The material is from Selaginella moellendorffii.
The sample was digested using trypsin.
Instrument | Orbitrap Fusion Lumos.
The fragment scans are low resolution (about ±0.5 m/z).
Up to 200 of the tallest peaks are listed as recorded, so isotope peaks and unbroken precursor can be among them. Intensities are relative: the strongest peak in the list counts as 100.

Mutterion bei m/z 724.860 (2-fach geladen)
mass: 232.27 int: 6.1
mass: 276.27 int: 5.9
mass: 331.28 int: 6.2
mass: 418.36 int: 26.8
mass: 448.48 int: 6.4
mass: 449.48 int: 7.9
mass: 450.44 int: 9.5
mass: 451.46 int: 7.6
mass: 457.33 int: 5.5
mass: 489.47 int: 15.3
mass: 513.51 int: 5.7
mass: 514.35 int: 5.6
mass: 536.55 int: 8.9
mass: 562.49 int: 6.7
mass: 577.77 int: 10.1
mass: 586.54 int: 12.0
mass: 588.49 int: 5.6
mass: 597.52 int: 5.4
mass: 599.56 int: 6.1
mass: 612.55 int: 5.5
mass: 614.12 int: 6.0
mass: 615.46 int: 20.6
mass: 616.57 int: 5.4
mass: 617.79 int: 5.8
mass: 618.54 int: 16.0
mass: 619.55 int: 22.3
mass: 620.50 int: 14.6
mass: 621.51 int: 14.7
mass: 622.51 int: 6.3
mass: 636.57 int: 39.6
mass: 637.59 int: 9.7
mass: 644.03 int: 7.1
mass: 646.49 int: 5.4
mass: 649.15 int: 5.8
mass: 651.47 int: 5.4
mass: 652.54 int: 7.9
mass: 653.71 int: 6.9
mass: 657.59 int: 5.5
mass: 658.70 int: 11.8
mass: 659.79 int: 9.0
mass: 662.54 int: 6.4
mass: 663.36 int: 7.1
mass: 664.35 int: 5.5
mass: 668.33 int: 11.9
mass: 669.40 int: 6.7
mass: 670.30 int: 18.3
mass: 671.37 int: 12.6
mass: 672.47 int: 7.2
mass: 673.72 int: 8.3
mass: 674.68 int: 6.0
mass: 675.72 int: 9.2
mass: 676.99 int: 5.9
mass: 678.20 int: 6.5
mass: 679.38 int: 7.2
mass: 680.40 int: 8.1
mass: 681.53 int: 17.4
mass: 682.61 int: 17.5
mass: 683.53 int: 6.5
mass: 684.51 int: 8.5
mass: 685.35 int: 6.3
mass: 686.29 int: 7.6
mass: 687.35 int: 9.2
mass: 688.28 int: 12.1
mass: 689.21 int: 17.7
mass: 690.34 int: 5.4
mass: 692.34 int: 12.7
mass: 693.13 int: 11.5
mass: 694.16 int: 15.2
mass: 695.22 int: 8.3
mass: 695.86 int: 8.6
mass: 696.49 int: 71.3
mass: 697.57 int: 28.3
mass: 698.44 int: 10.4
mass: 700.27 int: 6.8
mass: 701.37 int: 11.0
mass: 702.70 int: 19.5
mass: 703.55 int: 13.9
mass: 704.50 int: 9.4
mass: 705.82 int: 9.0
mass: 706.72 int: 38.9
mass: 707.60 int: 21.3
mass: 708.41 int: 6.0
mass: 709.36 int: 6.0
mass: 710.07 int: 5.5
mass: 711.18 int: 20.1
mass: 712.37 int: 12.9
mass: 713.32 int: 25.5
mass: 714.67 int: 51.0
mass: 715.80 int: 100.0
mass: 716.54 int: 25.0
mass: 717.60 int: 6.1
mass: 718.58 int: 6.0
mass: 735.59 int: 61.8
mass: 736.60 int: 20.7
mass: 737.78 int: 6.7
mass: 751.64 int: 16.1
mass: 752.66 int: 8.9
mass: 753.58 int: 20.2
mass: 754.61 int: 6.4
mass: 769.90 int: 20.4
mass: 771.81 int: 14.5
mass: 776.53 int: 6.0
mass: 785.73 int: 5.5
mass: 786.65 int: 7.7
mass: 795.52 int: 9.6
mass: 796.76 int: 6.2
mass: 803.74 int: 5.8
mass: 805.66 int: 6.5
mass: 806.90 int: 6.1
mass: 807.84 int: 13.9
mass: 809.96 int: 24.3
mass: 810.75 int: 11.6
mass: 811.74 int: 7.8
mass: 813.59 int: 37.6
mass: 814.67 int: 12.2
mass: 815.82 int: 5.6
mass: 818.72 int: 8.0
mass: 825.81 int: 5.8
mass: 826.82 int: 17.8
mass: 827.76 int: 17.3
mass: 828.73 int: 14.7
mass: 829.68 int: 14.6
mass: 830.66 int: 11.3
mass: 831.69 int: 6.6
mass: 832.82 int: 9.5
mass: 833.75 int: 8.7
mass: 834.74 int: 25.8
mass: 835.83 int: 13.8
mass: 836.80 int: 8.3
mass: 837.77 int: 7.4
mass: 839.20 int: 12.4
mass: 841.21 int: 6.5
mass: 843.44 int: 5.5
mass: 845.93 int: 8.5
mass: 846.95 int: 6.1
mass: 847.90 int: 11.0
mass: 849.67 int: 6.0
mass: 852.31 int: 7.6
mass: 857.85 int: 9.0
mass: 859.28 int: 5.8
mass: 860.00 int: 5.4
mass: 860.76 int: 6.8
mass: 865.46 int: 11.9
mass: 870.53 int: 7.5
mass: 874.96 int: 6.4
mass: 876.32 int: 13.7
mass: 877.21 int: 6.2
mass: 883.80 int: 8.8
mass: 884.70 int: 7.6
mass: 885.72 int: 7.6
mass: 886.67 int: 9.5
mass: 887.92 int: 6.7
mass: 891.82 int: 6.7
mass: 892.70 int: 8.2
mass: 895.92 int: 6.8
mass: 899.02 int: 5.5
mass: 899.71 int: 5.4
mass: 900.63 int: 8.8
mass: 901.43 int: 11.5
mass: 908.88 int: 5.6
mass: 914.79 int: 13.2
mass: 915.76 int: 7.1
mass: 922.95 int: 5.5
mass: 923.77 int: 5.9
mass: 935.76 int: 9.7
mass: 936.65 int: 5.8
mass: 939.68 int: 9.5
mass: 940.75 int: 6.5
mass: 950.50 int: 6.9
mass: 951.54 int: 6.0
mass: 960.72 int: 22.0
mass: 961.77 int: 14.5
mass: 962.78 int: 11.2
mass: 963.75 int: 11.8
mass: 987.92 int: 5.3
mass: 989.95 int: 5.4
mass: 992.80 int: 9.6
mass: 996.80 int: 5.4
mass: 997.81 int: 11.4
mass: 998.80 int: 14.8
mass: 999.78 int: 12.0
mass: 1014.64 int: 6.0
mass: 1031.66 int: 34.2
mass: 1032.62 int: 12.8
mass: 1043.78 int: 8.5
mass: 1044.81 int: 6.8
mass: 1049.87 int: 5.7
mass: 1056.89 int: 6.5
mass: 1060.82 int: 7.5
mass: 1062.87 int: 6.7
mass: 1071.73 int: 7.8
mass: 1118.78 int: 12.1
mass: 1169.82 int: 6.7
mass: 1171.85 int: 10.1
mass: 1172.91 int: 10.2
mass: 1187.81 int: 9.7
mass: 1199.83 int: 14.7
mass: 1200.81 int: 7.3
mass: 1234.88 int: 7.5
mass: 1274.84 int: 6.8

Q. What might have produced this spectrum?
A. [Acetyl]-ANDGGGTVVFASVGR
Estimated confidence: near certain
Other contenders: n/a

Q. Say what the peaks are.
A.
715.80  prec-H2O^2+
696.49  b8-H2O
735.59  y7
714.67  b8
636.57  y6
813.59  b9
1031.66  b11
697.57  b8-H2O isotope
418.36  y4
834.74  y8
619.55  y6-NH3
960.72  b10
736.60  y7 isotope
615.46  b7
618.54  y6-H2O
489.47  y5
961.77  b10 isotope
835.83  y8 isotope
1032.62  b11 isotope
814.67  b9 isotope
1118.78  b12
637.59  y6 isotope
935.76  y9
795.52  b9-H2O
992.80  y10
1274.84  b14
232.27  y2
1014.64  b11-NH3
936.65  y9 isotope
1049.87  y11
457.33  b5
616.57  b7 isotope
597.52  b7-H2O

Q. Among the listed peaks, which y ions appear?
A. y2, y4, y5, y6, y7, y8, y9, y10 and y11.